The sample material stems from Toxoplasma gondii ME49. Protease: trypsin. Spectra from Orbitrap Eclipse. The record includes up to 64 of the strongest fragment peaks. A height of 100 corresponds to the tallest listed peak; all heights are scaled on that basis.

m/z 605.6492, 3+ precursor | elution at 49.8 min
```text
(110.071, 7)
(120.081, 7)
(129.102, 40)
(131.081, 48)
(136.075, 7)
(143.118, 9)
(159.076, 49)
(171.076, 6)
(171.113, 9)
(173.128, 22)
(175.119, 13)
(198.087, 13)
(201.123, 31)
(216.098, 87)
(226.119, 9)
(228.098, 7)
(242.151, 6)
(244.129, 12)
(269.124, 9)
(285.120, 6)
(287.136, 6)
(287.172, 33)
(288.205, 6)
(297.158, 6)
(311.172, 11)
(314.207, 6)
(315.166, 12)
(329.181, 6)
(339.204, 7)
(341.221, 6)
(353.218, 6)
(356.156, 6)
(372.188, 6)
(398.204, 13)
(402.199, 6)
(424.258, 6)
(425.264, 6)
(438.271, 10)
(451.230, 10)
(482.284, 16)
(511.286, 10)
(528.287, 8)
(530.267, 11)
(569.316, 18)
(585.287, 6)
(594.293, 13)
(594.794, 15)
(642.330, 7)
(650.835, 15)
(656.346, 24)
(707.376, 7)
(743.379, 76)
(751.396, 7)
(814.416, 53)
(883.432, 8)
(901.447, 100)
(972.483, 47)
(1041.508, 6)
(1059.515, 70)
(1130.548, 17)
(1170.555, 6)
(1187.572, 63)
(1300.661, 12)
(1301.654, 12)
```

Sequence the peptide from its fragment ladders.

Converting the precursor at m/z 605.6492 (3+) to neutral mass gives 1813.926 Da.

Here is the y series, read from the C-terminus and starting from water plus a proton (19.018):
y1 175.119: +156.101 = R
y2 288.205: +113.086 = L/I
y3 425.264: +137.059 = H
y4 482.284: +57.020 = G
y5 569.316: +87.032 = S
y6 656.346: +87.030 = S
y7 743.379: +87.033 = S
y8 814.416: +71.037 = A
y9 901.447: +87.031 = S
y10 972.483: +71.036 = A
y11 1059.515: +87.032 = S
y12 1130.548: +71.033 = A
y13 1187.572: +57.024 = G
y14 1300.661: +113.089 = L/I
Between the last y ion and the whole peptide (MH+): 514.27 = a gap (residues unknown)

b series, N-terminal residue first, counted from a proton (1.007):
b2 159.076: +158.069 = a gap that fits A + S, or G + T (order open)
b3 216.098: +57.022 = G
b4 315.166: +99.068 = V
b5 402.199: +87.033 = S

Given the precursor mass, the b ion at 402.199 and the y ion at 1300.661 break bonds that are 113.08 apart: L/I

Together the steps give [gap 158.069]GVSLLGASASASSSGHLR, with each open stretch written as its mass. Any L could be I.

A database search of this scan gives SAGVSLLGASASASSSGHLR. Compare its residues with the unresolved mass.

SA accounts for the 158.069 gap (calc. 158.069).
Calculated mass 1813.928 Da; observed 1813.926 Da.

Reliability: 99%
Ion assignments: imm. H at 110.07, a_2 at 131.08, int(LG-28) at 143.12, b_2 at 159.08, int(LG) at 171.11, int(SL-28) at 173.13, y_1 at 175.12, b_3-18 at 198.09, int(SL) at 201.12, b_3 at 216.10, int(GVS-18) at 226.12, int(LGA) at 242.15, int(GVS) at 244.13, int(GASA) at 287.14, a_4 at 287.17, y_2 at 288.21, b_4-18 at 297.16, int(SLL) at 314.21, b_4 at 315.17, int(LGAS) at 329.18, b_5 at 402.20, y_3 at 425.26, y_9^2 at 451.23, y_4 at 482.28, y_11^2 at 530.27, y_5 at 569.32, y_13-18^2 at 585.29, y_13^2 at 594.29, y_13^2 M+1 at 594.79, y_14^2 at 650.84, y_6 at 656.35, y_15^2 at 707.38, y_7 at 743.38, y_8 at 814.42, y_9-18 at 883.43, y_9 at 901.45, y_10 at 972.48, y_11-18 at 1041.51, y_11 at 1059.52, y_12 at 1130.55, y_13-17 at 1170.56, y_13 at 1187.57, y_14 at 1300.66, y_14 M+1 at 1301.65